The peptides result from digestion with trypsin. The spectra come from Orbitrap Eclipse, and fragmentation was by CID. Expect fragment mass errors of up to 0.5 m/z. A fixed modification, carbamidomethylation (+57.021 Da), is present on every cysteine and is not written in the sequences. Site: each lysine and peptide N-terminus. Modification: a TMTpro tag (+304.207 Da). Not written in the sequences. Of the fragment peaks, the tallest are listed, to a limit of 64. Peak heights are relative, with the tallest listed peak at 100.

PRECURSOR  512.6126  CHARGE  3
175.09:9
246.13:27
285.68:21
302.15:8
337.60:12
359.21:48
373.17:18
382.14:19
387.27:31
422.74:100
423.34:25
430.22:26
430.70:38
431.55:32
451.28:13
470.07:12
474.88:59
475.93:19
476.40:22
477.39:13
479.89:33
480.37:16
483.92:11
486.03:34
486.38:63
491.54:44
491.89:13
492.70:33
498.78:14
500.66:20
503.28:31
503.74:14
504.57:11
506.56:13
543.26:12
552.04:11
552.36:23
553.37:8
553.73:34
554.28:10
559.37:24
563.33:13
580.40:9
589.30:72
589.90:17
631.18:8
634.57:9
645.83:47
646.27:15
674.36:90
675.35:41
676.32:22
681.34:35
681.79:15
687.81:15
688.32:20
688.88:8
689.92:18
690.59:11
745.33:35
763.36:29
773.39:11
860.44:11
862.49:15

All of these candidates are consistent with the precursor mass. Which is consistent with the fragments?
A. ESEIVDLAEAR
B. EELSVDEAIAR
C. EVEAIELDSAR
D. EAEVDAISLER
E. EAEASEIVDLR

The answer is EELSVDEAIAR, option B. b and y ions matched in the spectrum: 10 for A, 16 for B, 4 for C, 6 for D and 5 for E.

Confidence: very strong
Fragment ions: {"y1": 175.09, "y2": 246.13, "y6^2": 337.60, "y3": 359.21, "y7^2": 387.27, "b5-18^2": 422.74, "y4": 430.22, "y8^2": 430.70, "b6-18^2": 480.37, "y10^2": 552.04, "b7^2": 553.73, "y5": 559.37, "b2": 563.33, "b8-18^2": 580.40, "b8^2": 589.30, "b9^2": 645.83, "y6": 674.36, "y6+i": 675.35, "b10^2": 681.34, "b4": 763.36, "y7": 773.39, "y8": 860.44, "b5": 862.49}